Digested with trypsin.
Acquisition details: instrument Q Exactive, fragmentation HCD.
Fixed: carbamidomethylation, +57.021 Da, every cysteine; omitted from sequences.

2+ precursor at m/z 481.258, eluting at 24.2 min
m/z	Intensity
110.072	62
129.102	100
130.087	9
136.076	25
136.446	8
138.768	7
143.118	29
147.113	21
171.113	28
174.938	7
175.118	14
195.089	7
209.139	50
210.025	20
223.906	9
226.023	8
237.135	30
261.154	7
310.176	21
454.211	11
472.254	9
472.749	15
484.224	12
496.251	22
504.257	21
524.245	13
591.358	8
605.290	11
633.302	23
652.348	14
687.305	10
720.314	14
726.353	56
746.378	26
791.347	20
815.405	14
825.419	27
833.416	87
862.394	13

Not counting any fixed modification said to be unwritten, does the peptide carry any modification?
No modifications to list.

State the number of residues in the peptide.
Length: 8 residues.

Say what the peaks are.
m/z 110.072: H immonium
m/z 129.102: y1-H2O
m/z 130.087: y1-NH3
m/z 136.076: Y immonium
m/z 147.113: y1
m/z 310.176: y2
m/z 472.254: p-H2O²⁺
m/z 472.749: p-NH3²⁺
m/z 504.257: y4
m/z 633.302: y5
m/z 652.348: b6
m/z 746.378: y6
m/z 815.405: b7
m/z 833.416: y7

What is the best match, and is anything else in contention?
KSIEGHYK 0.99

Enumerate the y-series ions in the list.
y1, y2, y4, y5, y6 and y7.

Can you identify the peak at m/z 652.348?
m/z 652.348: b6, the first 6 residues (KSIEGH), charge 1+.